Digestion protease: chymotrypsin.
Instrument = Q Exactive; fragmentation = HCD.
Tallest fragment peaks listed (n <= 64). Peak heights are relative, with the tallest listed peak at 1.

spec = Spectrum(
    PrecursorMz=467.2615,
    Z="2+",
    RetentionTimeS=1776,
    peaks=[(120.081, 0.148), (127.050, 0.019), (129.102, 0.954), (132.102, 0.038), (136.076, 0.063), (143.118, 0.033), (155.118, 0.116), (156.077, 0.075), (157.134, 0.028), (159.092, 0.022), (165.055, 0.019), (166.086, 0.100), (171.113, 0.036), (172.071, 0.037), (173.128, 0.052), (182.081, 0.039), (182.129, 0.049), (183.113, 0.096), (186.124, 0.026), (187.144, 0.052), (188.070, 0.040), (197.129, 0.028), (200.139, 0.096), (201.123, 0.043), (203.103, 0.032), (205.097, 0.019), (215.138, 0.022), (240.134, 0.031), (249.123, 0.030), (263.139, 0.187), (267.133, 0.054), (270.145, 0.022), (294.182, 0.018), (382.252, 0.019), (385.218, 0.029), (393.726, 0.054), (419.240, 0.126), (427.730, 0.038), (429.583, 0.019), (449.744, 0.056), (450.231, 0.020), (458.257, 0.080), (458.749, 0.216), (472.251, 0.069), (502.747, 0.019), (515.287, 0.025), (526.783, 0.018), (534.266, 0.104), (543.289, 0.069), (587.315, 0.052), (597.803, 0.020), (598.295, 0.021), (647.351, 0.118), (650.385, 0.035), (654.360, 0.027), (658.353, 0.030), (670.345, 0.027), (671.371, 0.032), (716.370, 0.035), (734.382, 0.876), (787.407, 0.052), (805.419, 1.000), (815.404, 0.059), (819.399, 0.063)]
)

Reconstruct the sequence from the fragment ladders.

The neutral mass of the precursor (m/z 467.2615, 2+) is 932.508 Da.

From the C-terminus, the y series, with water plus one proton (19.018) as its origin:
y1 166.086: +147.068 = F
y2 263.139: +97.053 = P
y3 419.240: +156.101 = R
y4 534.266: +115.026 = D
y5 647.351: +113.085 = L/I
y6 734.382: +87.031 = S
y7 805.419: +71.037 = A
From the last y ion to the intact peptide (MH+): 128.10 = K

b ions in order from the N-terminus, measured from a proton (1.007):
b2 200.139: +199.132 = a mass that would fit A + K
b? 515.287: +315.148 = unidentified residues
Difference between MH+ less water and the last b ion: 400.22 = unidentified residues

Record: peptide KASLDRPF, matched; mass 932.508 Da, calculated. The steps do not tell L from I, so the letters chosen there are not shown by the ladders.

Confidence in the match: 99%
Ion assignments: immonium F (120.081), y(1)+ (166.086), int. SL-CO (173.128), b(2)-H2O+ (182.129), b(2)-NH3+ (183.113), b(2)+ (200.139), int. SL (201.123), y(2)+ (263.139), b(3)-NH3+ (270.145), int. LDR (385.218), y(3)+ (419.240), p-H2O++ (458.257), p-NH3++ (458.749), int. SLDR (472.251), b(5)+ (515.287), y(4)+ (534.266), y(5)+ (647.351), b(6)-NH3+ (654.360), y(6)-H2O+ (716.370), y(6)+ (734.382), y(7)-H2O+ (787.407), y(7)+ (805.419)